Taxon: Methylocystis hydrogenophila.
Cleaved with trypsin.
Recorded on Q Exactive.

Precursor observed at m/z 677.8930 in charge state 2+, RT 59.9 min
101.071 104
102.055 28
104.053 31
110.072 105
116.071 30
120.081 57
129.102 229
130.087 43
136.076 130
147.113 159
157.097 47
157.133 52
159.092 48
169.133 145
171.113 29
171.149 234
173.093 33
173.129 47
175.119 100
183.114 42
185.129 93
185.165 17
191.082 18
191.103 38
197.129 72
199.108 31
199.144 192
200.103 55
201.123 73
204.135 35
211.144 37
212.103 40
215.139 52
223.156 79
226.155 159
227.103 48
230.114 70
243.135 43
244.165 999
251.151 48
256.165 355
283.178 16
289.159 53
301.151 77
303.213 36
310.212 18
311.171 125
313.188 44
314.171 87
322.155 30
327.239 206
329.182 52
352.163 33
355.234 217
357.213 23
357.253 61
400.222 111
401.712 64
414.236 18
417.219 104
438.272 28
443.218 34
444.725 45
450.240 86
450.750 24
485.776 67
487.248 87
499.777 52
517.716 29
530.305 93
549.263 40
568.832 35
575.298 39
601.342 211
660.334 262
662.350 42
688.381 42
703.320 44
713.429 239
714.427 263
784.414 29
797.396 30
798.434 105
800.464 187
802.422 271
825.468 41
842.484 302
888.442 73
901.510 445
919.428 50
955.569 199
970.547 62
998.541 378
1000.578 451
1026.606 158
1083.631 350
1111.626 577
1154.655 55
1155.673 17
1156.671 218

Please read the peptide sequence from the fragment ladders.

For precursor m/z 677.8930 and charge 2+: neutral mass 1353.771 Da.

y ions in order from the C-terminus, measured from water plus a proton (19.018):
y1 175.119: +156.101 = R
y2 289.159: +114.040 = N
y3 417.219: +128.060 = Q
y4 530.305: +113.086 = L/I
y5 601.342: +71.037 = A
y6 714.427: +113.085 = L/I
y7 842.484: +128.057 = Q
y8 955.569: +113.085 = L/I
y9 1026.606: +71.037 = A
y10 1154.655: +128.049 = Q
What is left from the last y ion to MH+: 200.12 = possibly L/I + S, or T + V (order not shown)

Start at 1.007 (a proton) and follow the b series from the N-terminus:
b2 201.123: +200.116 = possibly L/I + S, or T + V (order not shown)
b3 329.182: +128.059 = Q
b4 400.222: +71.040 = A

Result: [gap 200.116]QALQLALQNR, incomplete where a mass is shown. L stands for leucine or isoleucine, which have the same mass.

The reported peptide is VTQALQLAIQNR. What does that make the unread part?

200.116 = VT (calculated 200.116)
Total: 1353.773 Da calculated, 1353.771 Da from the precursor.

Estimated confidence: firm, 99%
Interpreted peaks:
175.119	y1
289.159	y2
417.219	y3
530.305	y4
601.342	y5
714.427	y6
842.484	y7
955.569	y8
1026.606	y9
1154.655	y10
201.123	b2
329.182	b3
400.222	b4
183.114	b2-H2O
311.171	b3-H2O
173.129	a2
101.071	immonium Q
Another precursor seems to contribute: RFAAEIGGPVIPK (2+, m/z 677.90): y1 147.113, y2 244.165, b6 688.381, b8 802.422, b10 998.541, b11 1111.626